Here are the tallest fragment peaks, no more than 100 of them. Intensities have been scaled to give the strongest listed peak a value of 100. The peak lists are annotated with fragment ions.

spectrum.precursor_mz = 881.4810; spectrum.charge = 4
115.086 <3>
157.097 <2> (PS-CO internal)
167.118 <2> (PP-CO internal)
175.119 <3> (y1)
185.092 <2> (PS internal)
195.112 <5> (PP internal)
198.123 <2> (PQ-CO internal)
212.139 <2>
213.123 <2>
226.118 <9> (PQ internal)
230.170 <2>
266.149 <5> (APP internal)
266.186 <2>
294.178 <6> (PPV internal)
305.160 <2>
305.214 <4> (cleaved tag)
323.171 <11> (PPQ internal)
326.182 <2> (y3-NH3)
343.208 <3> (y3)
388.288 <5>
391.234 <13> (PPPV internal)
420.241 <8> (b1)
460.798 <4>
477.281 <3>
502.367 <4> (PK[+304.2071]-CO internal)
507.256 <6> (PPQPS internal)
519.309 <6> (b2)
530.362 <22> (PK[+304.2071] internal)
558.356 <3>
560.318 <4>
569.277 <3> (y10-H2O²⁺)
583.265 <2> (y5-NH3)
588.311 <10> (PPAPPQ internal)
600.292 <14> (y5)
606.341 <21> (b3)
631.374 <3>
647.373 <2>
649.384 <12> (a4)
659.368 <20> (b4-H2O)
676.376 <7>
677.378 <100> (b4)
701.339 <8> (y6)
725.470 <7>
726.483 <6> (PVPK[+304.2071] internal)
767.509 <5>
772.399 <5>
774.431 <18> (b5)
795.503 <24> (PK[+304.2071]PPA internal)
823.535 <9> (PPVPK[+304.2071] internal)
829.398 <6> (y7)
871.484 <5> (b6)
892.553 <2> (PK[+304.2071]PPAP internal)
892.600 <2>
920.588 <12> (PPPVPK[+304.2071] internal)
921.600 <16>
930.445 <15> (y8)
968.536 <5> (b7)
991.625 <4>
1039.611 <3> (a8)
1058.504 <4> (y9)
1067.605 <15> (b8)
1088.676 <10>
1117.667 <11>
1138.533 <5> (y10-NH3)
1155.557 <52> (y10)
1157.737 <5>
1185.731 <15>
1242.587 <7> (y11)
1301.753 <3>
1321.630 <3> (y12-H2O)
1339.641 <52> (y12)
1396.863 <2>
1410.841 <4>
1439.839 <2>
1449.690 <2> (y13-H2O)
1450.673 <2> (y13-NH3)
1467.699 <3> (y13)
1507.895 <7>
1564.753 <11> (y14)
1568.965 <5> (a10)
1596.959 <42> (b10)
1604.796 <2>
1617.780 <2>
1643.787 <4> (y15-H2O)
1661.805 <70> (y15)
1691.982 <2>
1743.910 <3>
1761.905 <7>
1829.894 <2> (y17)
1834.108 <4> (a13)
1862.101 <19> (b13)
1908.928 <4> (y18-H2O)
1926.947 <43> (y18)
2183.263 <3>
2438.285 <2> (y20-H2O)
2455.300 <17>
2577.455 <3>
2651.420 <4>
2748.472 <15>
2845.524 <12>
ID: [+304.2071]-DVSAPPPVPK[+304.2071]PPAPPQPSPQTQTPC[+57.0215]PAR (99%)
Mass error: -0.0 ppm
Explained intensity: 78%
Bond coverage: 23 of 27
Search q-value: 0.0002
Precursor neutral mass: 3521.895 Da
Order taken from the database: P9-K10, P12-A13, P24-C25, P26-A27

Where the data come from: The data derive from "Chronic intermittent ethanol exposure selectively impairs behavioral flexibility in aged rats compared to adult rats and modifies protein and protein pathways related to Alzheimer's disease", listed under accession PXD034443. In terms of species, the sample is from Rattus norvegicus. Conditions of this sample: material: hippocampus; time: aged (70 weeks old at start); tmt mix: ethanol gavage and water gavage rats; fraction: 17. Proteolytic enzyme: trypsin. Acquired on Q Exactive HF.